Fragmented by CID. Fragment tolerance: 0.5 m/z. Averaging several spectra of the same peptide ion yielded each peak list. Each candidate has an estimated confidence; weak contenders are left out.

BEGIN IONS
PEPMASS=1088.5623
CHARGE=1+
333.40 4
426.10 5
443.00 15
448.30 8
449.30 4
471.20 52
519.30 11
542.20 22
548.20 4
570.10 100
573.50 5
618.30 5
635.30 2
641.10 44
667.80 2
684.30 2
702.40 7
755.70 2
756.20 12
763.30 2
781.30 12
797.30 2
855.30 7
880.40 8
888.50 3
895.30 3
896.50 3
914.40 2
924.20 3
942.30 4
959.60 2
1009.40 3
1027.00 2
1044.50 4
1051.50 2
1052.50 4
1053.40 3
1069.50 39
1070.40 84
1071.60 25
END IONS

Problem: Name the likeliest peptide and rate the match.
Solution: Q(-17.03)PVYVADVSK, probability 0.99

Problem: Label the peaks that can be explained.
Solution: 448.30 -> y4, 471.20 -> b4, 519.30 -> y5, 542.20 -> a5, 570.10 -> b5, 618.30 -> y6, 641.10 -> b6, 756.20 -> b7, 781.30 -> y7, 880.40 -> y8, 1070.40 -> parent-H2O

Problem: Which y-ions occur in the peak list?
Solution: y4, y5, y6, y7 and y8.

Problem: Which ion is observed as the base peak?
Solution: The annotation at m/z 570.10 is b5, which stands for the first 5 residues (QPVYV), charge 1+.